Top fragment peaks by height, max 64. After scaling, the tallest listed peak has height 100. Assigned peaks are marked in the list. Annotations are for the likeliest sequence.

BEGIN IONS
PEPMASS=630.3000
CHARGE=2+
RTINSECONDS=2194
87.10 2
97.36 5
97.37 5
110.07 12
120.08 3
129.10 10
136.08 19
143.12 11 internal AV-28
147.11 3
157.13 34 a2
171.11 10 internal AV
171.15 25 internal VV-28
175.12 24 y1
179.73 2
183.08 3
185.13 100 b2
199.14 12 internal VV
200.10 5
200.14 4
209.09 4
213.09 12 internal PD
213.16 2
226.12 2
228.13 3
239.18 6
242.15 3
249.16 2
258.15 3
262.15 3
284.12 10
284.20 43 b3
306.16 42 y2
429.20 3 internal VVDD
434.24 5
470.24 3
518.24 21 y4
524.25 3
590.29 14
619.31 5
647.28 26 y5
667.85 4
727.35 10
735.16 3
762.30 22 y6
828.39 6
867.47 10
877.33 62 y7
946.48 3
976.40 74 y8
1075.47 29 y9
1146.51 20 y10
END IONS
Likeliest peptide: IAVVDDEPDMR
Estimated confidence: 99%
Mods: none; Formula: C52H86N14O20S; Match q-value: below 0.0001; Source protein: Two component, sigma54 specific, transcriptional regulator, Fis family (Pden_2964, A1B6A4); Residues: 7-17; Taxon: Paracoccus denitrificans

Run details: Sample organism: Paracoccus denitrificans SD1. Experimental condition: material: cells. Digestion enzyme: trypsin. Fragmentation: HCD; instrument: Orbitrap Exploris 480.